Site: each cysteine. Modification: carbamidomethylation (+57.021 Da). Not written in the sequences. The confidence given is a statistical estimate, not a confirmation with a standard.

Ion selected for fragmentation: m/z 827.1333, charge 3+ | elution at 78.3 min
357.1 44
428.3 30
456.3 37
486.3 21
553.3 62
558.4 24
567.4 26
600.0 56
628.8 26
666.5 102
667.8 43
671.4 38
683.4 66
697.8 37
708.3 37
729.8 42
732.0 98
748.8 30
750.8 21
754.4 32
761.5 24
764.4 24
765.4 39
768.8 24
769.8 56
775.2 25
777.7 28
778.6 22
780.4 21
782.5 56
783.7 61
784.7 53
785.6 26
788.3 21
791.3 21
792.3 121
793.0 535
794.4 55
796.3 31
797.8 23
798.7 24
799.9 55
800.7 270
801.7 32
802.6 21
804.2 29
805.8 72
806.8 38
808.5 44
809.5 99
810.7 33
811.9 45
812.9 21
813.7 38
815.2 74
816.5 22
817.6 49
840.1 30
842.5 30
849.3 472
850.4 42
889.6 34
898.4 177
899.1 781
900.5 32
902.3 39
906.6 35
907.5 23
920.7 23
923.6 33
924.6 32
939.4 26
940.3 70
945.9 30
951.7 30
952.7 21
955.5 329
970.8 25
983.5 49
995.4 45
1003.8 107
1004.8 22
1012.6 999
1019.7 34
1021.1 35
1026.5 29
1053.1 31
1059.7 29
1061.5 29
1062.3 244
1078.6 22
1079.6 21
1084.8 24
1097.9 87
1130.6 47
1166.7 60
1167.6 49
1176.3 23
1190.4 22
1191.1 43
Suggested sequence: VGEAVNLVIPFQ(deam)GKPRPELTWK (prob. 60%); or VGEAVNLVIPFQGKPRPELTWK selected as M+1 (prob. 20%)
Precursor neutral mass: 2478.378 Da
What each peak is (best match): b4+ 357.1, b5+ 456.3, b7-NH3+ 666.5, b7+ 683.4, y19+++ 732.0, b8+ 782.5, y13++ 793.0, y14++ 849.3, y15++ 899.1, y16++ 955.5, y17-H2O++ 1003.8, y17++ 1012.6, y8+ 1026.5, y18++ 1062.3, y19++ 1097.9

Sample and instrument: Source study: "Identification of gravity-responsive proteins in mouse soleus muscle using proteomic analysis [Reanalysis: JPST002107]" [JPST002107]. The sample under study is from Mus musculus. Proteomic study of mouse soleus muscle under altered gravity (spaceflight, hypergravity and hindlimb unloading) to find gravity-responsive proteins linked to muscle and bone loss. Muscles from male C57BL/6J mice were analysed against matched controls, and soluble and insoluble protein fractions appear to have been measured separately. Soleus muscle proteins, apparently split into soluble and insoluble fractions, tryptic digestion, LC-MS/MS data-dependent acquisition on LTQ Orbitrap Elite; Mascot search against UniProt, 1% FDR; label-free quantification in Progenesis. The enzyme used for digestion was trypsin. Instrument = LTQ Orbitrap Elite; fragmentation = CID. Low-resolution MS/MS; allow 0.5 m/z on fragment masses.